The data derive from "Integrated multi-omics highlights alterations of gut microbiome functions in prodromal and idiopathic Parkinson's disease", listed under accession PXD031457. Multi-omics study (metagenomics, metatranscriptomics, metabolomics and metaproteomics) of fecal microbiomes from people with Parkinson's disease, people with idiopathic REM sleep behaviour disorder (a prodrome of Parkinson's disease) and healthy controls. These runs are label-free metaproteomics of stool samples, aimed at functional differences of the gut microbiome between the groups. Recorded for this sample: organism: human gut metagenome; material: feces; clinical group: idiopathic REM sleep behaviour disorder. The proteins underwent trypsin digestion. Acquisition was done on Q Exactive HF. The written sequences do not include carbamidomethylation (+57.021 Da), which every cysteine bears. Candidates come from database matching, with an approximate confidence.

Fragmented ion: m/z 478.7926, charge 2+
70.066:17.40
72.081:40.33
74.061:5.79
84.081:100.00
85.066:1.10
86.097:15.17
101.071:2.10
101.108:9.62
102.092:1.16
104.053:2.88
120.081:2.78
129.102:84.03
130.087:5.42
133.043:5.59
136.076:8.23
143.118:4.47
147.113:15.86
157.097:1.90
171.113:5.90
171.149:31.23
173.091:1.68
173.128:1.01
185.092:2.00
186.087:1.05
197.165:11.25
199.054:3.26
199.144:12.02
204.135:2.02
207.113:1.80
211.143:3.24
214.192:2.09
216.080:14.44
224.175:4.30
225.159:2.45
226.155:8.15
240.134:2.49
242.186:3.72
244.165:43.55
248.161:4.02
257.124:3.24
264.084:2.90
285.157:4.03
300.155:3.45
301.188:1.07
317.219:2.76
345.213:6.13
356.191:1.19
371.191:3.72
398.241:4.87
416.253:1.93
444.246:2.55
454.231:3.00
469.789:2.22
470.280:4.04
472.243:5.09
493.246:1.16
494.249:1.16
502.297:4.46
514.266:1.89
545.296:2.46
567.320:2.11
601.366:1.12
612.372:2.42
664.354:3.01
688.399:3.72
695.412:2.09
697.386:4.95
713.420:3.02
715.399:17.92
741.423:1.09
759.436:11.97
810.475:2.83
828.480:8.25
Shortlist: {"KLGLEATPK": "99%"}
Mass error: +0.4 ppm
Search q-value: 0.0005
Neutral mass: 955.571 Da
Fragment assignments: {"70.066": "imm P", "74.061": "imm T", "84.081": "imm K-NH3", "86.097": "imm L/I", "101.108": "a1", "129.102": "y1-H2O", "130.087": "y1-NH3", "147.113": "y1", "214.192": "a2", "224.175": "b2-H2O", "225.159": "b2-NH3", "226.155": "y2-H2O", "242.186": "b2", "244.165": "y2", "300.155": "GLE internal", "345.213": "y3", "371.191": "GLEA internal", "398.241": "y4-H2O", "416.253": "y4", "469.789": "parent-H2O^2", "470.280": "parent-NH3^2", "545.296": "y5", "612.372": "b6", "695.412": "b7-H2O", "697.386": "y7-H2O", "713.420": "b7", "715.399": "y7", "810.475": "b8", "828.480": "y8"}